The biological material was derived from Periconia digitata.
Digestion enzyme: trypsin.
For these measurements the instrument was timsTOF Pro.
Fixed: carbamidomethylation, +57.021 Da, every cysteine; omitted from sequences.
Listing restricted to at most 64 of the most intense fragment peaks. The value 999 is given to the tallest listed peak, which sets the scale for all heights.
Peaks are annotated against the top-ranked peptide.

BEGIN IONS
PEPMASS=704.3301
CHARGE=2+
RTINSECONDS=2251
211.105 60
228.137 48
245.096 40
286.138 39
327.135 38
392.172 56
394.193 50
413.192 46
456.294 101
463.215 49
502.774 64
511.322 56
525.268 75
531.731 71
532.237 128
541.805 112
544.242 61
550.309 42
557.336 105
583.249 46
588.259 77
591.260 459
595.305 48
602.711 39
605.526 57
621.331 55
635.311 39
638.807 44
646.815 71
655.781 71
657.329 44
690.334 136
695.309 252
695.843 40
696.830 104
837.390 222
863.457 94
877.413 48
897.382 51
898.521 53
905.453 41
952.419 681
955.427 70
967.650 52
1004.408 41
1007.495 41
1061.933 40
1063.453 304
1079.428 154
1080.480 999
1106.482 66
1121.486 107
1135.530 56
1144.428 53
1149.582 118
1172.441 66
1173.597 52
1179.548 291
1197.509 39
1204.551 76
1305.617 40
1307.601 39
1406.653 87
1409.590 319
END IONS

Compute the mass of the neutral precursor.
The expression (m/z − 1.00728) × 2 evaluates to 1406.646 Da.

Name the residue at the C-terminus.
K, that is, lysine.

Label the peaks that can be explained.
m/z 591.260: y5+
m/z 690.334: y6+
m/z 837.390: y7+
m/z 952.419: y8+
m/z 1080.480: y9+
m/z 1179.548: y10+
m/z 646.815: y11++
m/z 1063.453: y9-NH3+
m/z 531.731: y9-H2O++
m/z 532.237: y9-NH3++
m/z 211.105: b2-H2O+

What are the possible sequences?
DLVQDFVDEAEK (confident, 99%)

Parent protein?
PNPLA domain-containing protein (PDIGIT_LOCUS8980, A0A9W4UJ08), residues 252 to 263.

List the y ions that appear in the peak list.
y5, y6, y7, y8, y9, y10 and y11.

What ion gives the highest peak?
The peak at m/z 1080.480 belongs to y9+, i.e. the last 9 residues (QDFVDEAEK), charge 1+.

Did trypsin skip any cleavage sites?
Zero missed sites.